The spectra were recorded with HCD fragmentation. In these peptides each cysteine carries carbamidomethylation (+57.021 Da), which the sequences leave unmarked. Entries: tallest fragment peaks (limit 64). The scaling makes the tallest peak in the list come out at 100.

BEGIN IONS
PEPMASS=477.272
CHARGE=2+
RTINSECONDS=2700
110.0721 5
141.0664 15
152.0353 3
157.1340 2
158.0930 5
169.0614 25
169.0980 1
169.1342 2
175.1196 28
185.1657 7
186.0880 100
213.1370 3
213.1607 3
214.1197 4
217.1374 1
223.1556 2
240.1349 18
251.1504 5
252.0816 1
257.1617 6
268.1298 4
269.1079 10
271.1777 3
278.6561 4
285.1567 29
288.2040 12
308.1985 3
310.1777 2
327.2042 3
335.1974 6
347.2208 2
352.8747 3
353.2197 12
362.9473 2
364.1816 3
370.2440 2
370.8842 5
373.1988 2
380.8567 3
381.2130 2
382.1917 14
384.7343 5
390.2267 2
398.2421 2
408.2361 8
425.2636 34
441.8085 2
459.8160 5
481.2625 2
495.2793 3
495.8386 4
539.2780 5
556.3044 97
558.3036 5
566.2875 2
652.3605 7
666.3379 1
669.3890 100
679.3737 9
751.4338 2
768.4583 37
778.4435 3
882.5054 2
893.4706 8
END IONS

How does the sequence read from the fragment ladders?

For the precursor at m/z 477.272 in charge state 2+, the neutral mass is 952.529 Da.

Starting from water plus a proton (19.018), the y series reads from the C-terminus:
y1 175.1196: +156.1018 = R
y2 288.2040: +113.0844 = L/I
y3 425.2636: +137.0596 = H
y4 556.3044: +131.0408 = M
y5 669.3890: +113.0846 = L/I
y6 768.4583: +99.0693 = V
y7 882.5054: +114.0471 = N
Going from the last y ion to the whole peptide (MH+): 71.03 = A

b series read N-terminus first; origin at a proton (1.007):
b2 186.0880: +185.0807 = possibly A + N, or G + Q (order not shown)
b3 285.1567: +99.0687 = V
b4 398.2421: +113.0854 = L/I
b6 666.3379: +268.0958 = possibly H + M (order not shown)
Last b ion to whole peptide (MH+, less water): 269.19 = possibly L/I + R (order not shown)

The matched sequence, ANVLMHLR, has a theoretical mass of 952.528 Da. The ladders do not distinguish L from I.

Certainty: confident
Peaks accounted for:
110.0721: immonium H
158.0930: a2
169.0614: b2-NH3
175.1196: y1
185.1657: internal VL-CO
186.0880: b2
213.1607: internal VL
214.1197: internal NV
223.1556: internal HL-CO
251.1504: internal HL
257.1617: a3
268.1298: b3-NH3
269.1079: internal MH
271.1777: y2-NH3
278.6561: y4++
285.1567: b3
288.2040: y2
327.2042: internal NVL
335.1974: y5++
370.2440: a4
381.2130: b4-NH3
382.1917: internal LMH
384.7343: y6++
398.2421: b4
408.2361: y3-NH3
425.2636: y3
481.2625: internal VLMH
495.2793: internal LMHL
539.2780: y4-NH3
556.3044: y4
652.3605: y5-NH3
666.3379: b6
669.3890: y5
751.4338: y6-NH3
768.4583: y6
882.5054: y7